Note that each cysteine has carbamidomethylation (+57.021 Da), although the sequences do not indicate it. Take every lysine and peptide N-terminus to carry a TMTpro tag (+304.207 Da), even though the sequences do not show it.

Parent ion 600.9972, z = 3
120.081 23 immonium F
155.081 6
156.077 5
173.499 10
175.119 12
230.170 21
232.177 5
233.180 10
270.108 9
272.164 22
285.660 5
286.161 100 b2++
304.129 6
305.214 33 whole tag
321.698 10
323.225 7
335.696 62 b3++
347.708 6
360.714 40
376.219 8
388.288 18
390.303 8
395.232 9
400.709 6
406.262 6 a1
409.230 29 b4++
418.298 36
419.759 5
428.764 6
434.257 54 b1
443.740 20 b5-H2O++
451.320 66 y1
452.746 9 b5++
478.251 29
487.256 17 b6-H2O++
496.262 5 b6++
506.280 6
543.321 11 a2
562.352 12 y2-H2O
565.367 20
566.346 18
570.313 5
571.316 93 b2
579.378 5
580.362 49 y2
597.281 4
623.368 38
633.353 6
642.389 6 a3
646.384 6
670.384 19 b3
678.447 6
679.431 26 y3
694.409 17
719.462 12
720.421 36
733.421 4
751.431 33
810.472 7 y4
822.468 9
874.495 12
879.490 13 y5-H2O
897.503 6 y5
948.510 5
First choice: EHVFSSMVEK, 99%
Modified residues: only the fixed ones | Precursor error: -2.2 ppm | Source protein: Activating signal cointegrator 1 complex subunit 3 (Ascc3, F1LPQ2) | Position in protein: 2007-2016

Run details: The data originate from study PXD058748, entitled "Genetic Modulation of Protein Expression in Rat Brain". The sample was sourced from Rattus norvegicus. Sample details: material: whole brain. Digestion of the proteins employed trypsin. The spectra come from Orbitrap Fusion, and fragmentation was by HCD.